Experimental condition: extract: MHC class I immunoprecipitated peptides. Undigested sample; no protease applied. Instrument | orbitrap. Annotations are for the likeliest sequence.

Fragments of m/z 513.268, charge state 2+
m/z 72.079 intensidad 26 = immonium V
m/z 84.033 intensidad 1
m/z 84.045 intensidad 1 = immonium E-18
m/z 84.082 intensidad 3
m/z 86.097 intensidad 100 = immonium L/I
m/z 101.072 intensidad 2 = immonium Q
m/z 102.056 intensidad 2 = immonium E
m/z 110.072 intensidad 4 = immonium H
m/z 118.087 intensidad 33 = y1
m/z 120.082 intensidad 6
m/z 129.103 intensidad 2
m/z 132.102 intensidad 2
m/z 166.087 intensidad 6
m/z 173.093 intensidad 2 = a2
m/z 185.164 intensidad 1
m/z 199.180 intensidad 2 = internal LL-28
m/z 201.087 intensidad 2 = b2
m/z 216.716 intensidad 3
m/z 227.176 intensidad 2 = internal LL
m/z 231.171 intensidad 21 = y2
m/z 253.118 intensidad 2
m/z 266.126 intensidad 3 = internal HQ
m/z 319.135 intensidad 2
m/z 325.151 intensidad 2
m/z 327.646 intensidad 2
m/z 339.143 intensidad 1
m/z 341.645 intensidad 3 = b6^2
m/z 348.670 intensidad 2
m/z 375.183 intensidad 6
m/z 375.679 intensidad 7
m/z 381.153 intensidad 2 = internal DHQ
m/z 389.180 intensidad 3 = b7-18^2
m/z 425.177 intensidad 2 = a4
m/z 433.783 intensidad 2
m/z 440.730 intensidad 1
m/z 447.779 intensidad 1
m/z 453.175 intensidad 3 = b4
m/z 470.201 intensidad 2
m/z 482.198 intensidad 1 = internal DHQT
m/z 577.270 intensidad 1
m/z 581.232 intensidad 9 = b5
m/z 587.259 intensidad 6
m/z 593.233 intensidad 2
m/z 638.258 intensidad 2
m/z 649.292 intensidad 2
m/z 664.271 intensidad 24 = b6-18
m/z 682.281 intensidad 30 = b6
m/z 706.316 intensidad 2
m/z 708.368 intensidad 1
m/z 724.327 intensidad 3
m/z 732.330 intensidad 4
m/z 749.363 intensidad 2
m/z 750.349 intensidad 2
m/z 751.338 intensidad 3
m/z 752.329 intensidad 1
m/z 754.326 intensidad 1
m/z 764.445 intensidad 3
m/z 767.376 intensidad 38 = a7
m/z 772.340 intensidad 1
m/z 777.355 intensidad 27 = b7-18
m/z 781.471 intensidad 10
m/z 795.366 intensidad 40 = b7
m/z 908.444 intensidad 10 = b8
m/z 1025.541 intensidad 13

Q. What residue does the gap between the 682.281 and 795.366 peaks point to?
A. Difference 113.085, in line with leucine or isoleucine (L/I) (residue mass 113.084).

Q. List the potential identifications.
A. AEDHQTLLV [confident, 99%]

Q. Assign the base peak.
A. That peak, m/z 86.097, is immonium L/I: the immonium ion of leucine or isoleucine.

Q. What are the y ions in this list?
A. y1 and y2.

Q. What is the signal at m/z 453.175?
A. The ion b4 gives the peak at m/z 453.175; it corresponds to the first 4 residues (AEDH), charge 1+.

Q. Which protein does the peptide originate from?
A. Trafficking protein particle complex subunit 9 (TRAPPC9, Q96Q05), residues 10 to 18.